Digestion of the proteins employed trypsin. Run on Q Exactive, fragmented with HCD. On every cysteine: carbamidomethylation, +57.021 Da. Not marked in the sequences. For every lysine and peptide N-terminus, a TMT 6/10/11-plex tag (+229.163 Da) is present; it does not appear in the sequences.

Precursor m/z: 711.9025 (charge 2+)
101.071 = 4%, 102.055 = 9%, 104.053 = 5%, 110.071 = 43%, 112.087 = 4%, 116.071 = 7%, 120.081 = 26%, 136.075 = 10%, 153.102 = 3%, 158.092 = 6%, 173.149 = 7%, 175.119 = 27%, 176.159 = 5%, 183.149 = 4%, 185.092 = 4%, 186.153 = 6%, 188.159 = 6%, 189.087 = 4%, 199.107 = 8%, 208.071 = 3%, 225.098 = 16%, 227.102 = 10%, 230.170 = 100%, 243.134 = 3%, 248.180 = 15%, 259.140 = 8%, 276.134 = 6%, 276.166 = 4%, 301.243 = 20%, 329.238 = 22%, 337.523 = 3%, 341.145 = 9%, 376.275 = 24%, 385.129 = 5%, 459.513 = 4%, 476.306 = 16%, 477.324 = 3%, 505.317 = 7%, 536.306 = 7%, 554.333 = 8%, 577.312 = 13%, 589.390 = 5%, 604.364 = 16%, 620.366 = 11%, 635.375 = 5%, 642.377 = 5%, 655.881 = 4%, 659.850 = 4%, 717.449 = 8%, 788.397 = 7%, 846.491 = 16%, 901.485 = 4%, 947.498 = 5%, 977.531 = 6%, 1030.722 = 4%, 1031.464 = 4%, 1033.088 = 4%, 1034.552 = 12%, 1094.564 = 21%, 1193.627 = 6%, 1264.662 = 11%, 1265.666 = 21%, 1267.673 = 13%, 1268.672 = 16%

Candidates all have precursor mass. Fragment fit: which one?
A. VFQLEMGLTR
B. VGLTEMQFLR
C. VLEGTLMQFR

Candidate A: VFQLEMGLTR. Ion matches (b and y): 12 for A, 3 for B and 3 for C.

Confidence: confident
Matched peaks:
ion	m/z
y1 +R	175.119
y2 +T	276.166
y5 +MGL	577.312
y8 +QLE	947.498
y9 +F	1094.564
b1 +V	329.238
b2 +F	476.306
b3 +Q	604.364
b4 +L	717.449
b5 +E	846.491
b6 +M	977.531
b7 +G	1034.552
y1-17	158.092
y2-17	259.140
a1	301.243
imm. Q	101.071
imm. E	102.055
imm. M	104.053
imm. R-17	112.087
imm. F	120.081
whole tag	230.170